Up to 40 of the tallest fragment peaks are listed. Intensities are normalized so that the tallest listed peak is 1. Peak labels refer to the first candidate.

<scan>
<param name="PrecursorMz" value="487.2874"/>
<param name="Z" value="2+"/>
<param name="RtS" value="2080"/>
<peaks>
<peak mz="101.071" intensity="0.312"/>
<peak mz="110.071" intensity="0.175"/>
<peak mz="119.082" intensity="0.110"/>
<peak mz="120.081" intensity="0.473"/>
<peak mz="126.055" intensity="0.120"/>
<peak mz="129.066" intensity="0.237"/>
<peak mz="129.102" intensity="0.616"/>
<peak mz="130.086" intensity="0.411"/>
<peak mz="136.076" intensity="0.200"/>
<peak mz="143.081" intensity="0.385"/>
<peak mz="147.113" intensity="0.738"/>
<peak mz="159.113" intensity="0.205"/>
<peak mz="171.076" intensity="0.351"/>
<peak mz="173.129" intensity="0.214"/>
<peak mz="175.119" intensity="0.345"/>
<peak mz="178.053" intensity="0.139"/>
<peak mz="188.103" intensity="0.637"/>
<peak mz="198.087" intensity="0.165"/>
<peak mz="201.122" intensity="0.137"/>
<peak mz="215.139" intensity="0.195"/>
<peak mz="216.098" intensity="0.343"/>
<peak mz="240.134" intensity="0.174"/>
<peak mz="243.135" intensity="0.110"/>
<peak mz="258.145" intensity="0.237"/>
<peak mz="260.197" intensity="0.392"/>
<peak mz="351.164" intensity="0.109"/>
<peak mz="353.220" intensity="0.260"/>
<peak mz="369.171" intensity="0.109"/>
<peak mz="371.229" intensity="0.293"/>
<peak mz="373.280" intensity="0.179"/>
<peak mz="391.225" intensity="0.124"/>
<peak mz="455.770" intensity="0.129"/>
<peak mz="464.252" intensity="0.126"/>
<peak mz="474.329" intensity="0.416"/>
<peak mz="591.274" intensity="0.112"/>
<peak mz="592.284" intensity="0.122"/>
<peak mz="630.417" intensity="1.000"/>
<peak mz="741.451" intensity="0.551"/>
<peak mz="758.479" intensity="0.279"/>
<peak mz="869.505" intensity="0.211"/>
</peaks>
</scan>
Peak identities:
101.071  Imm-Q
129.102  y1-H2O
130.086  y1-NH3
147.113  y1
173.129  int VT-CO
188.103  a2
198.087  b2-H2O
201.122  int VT
215.139  int TL
216.098  b2
240.134  int GVT-H2O
258.145  int GVT
260.197  y2
371.229  y7-NH3++
373.280  y3
474.329  y4
630.417  y6
741.451  y7-NH3
758.479  y7
Top hit: NTQGVTLIK
Match confidence: confident
Molecular formula: C42H76N12O14 | Precursor mass error: -0.2 ppm | Explained intensity: 64% | Precursor neutral mass: 972.560 Da

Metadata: The protease used was trypsin.